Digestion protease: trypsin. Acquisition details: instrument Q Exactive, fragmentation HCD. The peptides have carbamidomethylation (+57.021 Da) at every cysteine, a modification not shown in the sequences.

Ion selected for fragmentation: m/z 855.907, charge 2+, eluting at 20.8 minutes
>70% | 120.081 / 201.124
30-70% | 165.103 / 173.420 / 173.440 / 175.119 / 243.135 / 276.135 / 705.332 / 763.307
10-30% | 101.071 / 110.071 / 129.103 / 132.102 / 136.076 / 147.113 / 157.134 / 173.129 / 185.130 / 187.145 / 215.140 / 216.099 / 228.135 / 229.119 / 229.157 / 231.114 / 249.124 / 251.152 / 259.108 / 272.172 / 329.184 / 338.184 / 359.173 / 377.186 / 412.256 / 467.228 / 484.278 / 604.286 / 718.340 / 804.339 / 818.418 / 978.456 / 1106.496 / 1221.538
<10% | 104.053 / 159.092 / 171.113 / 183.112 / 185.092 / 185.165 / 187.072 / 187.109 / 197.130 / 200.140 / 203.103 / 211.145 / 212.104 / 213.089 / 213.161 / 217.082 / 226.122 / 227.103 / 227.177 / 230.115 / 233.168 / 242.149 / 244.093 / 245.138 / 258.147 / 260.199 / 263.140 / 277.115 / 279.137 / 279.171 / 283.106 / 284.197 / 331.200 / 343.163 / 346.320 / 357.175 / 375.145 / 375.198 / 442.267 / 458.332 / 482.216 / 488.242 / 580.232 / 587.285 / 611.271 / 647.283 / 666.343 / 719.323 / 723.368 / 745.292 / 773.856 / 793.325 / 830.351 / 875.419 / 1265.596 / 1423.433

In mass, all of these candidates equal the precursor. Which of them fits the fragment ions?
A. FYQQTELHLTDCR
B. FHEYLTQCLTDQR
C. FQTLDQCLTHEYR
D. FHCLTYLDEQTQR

Answer: C

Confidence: probable
Peak assignments: 101.071 Imm-Q | 110.071 Imm-H | 120.081 Imm-F | 136.076 Imm-Y | 175.119 y1 | 259.108 b2-17 | 276.135 b2 | 338.184 y2 | 359.173 b3-18 | 377.186 b3 | 467.228 y3 | 587.285 b5-18 | 604.286 y4 | 611.271 y9^2 | 705.332 y5 | 718.340 y11^2 | 773.856 y12-17^2 | 818.418 y6 | 978.456 y7 | 1106.496 y8 | 1221.538 y9